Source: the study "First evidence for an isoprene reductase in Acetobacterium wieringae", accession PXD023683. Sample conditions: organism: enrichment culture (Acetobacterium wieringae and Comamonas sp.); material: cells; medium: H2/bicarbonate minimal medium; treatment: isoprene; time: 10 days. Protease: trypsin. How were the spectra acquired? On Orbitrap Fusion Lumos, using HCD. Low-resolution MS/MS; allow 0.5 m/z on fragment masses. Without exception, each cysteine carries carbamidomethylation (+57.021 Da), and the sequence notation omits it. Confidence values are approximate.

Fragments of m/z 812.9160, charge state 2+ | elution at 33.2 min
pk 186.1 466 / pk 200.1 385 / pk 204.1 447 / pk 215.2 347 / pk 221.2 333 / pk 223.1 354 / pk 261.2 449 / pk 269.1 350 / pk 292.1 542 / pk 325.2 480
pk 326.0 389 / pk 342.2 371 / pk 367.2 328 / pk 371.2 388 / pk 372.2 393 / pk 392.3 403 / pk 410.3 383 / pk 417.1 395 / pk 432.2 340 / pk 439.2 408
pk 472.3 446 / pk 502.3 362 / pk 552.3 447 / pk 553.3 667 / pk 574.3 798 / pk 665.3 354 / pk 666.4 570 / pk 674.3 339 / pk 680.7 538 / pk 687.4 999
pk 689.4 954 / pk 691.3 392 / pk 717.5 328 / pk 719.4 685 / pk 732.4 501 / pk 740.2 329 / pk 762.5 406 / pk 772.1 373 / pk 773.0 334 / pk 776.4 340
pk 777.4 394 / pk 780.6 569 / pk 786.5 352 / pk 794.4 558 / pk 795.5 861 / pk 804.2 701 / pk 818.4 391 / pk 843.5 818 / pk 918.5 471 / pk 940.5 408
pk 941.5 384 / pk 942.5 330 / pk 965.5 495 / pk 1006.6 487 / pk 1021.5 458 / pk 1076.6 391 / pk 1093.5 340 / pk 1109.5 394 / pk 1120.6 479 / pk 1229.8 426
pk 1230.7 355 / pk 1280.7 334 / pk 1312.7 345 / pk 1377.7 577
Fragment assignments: 261.2 is y2 | 392.3 is y3 | 719.4 is y6 | 818.4 is y7 | 1076.6 is y9 | 186.1 is b2 | 1021.5 is b9 | 1120.6 is b10 | 432.2 is b4-H2O | 804.2 is precursor-H2O^2+
Hits: {"KGYTVEEVDVLMNK": "confident, 99%"}
Modifications: none
Monoisotopic mass: 1623.8178 Da
Matched intensity: 16%
Backbone bonds with an ion: 8 of 13
Cleavage: one end was not made by the enzyme
Stretches of unproven order: K1-G2, Y3-V5, N13-K14